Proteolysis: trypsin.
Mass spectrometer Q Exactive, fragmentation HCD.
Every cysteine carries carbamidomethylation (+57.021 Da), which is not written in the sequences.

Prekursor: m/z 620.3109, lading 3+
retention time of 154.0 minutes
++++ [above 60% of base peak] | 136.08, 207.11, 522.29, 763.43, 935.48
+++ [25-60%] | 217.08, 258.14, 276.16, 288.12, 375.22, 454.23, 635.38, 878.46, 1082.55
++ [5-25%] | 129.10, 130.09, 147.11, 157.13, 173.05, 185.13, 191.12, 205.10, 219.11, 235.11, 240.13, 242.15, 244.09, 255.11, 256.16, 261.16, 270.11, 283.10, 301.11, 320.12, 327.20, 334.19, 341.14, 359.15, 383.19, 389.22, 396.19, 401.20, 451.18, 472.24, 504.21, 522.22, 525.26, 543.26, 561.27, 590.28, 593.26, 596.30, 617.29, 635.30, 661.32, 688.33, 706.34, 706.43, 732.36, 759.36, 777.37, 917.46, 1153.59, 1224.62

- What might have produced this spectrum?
  AYSEALAAFGN[Deamidated]GALFVEK
Reliability: confident

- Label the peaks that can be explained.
  129.10 = y1-H2O; 130.09 = y1-NH3; 136.08 = imm. Y; 147.11 = y1; 157.13 = internal AL-CO; 173.05 = internal GN[Deamidated]; 185.13 = internal AL; 191.12 = internal AF-CO; 205.10 = internal FG; 207.11 = a2; 217.08 = internal SE; 219.11 = internal AF; 235.11 = b2; 242.15 = internal GAL; 244.09 = internal N[Deamidated]GA; 256.16 = internal ALA; 258.14 = y2-H2O; 261.16 = internal LF; 270.11 = internal SEA-H2O; 276.16 = y2; 288.12 = internal SEA; 301.11 = internal GN[Deamidated]GA; 320.12 = internal FGN[Deamidated]; 327.20 = internal ALAA; 375.22 = y3; 389.22 = internal GALF; 401.20 = internal SEAL; 451.18 = b4; 504.21 = b5-H2O; 522.22 = b5; 522.29 = y4; 617.29 = b6-H2O; 635.30 = b6; 635.38 = y5; 688.33 = b7-H2O; 706.34 = b7; 759.36 = b8-H2O; 763.43 = y7; 777.37 = b8; 878.46 = y8; 917.46 = y9-H2O; 935.48 = y9; 1082.55 = y10; 1153.59 = y11; 1224.62 = y12

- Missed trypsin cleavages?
  No, none.